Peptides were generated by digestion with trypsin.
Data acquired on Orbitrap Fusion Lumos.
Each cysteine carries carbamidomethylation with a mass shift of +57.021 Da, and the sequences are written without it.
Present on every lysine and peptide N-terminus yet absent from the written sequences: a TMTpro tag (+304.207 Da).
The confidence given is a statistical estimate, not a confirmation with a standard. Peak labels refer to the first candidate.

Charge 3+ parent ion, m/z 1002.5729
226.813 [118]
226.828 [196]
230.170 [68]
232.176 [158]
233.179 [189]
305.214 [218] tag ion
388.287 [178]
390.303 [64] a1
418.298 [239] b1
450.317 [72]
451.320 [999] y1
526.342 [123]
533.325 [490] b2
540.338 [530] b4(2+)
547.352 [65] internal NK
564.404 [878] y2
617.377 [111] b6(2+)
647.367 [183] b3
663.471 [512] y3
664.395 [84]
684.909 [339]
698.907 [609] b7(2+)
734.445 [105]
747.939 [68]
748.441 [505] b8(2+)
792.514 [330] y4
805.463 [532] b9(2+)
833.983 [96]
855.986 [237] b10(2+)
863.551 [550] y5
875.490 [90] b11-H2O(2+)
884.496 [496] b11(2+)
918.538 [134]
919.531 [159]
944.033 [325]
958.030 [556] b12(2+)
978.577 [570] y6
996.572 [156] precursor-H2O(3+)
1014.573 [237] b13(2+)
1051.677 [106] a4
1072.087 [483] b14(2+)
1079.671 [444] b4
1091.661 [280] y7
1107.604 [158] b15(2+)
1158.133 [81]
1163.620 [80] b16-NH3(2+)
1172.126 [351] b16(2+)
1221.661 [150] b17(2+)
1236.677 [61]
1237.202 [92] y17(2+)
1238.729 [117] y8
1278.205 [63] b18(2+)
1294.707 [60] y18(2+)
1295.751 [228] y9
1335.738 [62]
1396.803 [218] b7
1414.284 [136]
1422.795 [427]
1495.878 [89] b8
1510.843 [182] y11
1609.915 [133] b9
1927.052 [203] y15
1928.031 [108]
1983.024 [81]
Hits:
  LDNKPGYVNTGFIDAEVLK (leaning, 75%)
  IDNKPGYVNTGFIDAEVLK (doubtful, 20%)
Neutral mass: 3004.697 Da